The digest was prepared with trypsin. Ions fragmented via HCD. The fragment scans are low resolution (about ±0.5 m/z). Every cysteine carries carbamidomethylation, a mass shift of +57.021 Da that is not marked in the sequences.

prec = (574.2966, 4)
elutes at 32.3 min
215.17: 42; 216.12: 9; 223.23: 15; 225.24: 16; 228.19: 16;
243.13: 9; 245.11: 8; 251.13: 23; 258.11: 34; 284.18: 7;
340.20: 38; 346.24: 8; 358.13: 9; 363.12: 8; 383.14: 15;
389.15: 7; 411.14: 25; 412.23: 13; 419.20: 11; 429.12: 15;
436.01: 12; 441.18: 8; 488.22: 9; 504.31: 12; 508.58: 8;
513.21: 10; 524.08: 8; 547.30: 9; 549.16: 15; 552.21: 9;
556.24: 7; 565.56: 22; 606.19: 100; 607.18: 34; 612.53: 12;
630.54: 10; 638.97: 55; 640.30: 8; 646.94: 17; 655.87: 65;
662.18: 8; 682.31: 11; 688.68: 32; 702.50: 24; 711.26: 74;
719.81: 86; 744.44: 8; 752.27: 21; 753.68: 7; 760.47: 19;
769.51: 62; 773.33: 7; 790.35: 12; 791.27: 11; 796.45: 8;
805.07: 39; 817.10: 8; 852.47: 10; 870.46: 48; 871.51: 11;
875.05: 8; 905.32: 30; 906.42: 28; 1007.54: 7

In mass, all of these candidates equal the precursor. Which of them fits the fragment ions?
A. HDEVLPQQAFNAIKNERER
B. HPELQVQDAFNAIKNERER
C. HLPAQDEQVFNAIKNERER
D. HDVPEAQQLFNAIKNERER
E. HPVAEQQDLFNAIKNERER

C, that is, HLPAQDEQVFNAIKNERER. Matched b and y fragment ions: 8 for A, 9 for B, 16 for C, 11 for D and 12 for E.

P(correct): 99%
Fragment matches: {"508.58": "y8++", "565.56": "y9++", "638.97": "y10++", "688.68": "y11++", "752.27": "y12++", "817.10": "y13++", "682.31": "y17+++", "719.81": "y18+++", "251.13": "b2+", "419.20": "b4+", "547.30": "b5+", "662.18": "b6+", "640.30": "b11++", "796.45": "b14++", "612.53": "b16+++", "556.24": "y9-H2O++", "773.33": "b7-H2O+", "223.23": "a2+"}